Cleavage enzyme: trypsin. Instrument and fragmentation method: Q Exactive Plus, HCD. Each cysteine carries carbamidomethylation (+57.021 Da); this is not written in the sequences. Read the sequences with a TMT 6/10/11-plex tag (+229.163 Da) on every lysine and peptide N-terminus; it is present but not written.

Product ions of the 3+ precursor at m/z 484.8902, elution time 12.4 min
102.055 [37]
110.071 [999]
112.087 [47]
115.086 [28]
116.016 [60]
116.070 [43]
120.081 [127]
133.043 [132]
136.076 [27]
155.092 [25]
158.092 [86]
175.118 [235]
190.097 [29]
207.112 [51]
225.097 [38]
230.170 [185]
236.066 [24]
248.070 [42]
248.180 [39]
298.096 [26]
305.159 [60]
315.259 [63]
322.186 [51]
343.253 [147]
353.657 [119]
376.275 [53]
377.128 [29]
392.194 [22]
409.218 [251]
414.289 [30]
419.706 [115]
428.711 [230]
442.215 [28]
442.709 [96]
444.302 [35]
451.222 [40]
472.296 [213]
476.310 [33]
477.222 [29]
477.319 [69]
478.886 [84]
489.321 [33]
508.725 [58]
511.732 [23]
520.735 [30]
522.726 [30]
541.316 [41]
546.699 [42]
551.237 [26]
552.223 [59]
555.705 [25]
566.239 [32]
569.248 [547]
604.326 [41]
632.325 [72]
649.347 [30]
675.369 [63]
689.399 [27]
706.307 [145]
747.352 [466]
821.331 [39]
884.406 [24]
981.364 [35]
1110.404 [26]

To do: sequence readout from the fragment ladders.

Since the precursor at m/z 484.8902 has charge 3+, its neutral mass is 1451.649 Da.

y ions in order from the C-terminus, measured from water plus a proton (19.018):
y1 175.118: +156.100 = R
y2 322.186: +147.068 = F
y3 409.218: +87.032 = S
y4 569.248: +160.030 = C(+57.02)
y5 706.307: +137.059 = H
y6 821.331: +115.024 = D
y7 981.364: +160.033 = C(+57.02)
y8 1110.404: +129.040 = E
MH+ - last y ion: 342.25 = L/I with the terminal +229.16

Beginning at a proton (1.007), read the b ions from the N-terminus:
b1 343.253: +342.246 = L/I with the terminal +229.16
b2 472.296: +129.043 = E
b3 632.325: +160.029 = C(+57.02)
b4 747.352: +115.027 = D
b5 884.406: +137.054 = H

Peptide: LECDHCSFR | calculated mass: 1451.649 Da. Note that the steps do not separate L from I.

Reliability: confident
Peak identities: 110.071 [H immonium] | 569.248 [y4] | 747.352 [b4] | 409.218 [y3] | 175.118 [y1] | 472.296 [b2] | 230.170 [tag ion] | 343.253 [b1] | 706.307 [y5] | 133.043 [C(cam) immonium] | 120.081 [F immonium] | 353.657 [y5^2+] | 442.709 [b5^2+] | 158.092 [y1-NH3] | 478.886 [precursor-H2O^3+] | 632.325 [b3] | 315.259 [a1] | 305.159 [y2-NH3] | 552.223 [y4-NH3] | 322.186 [y2] | 112.087 [R-NH3 immonium] | 248.070 [internal CS] | 546.699 [y8-H2O^2+] | 604.326 [a3] | 821.331 [y6] | 102.055 [E immonium] | 981.364 [y7] | 444.302 [a2] | 566.239 [b7^2+] | 522.726 [b6^2+] | 298.096 [internal HC] | 1110.404 [y8] | 551.237 [y4-H2O] | 555.705 [y8^2+] | 884.406 [b5] | 392.194 [y3-NH3]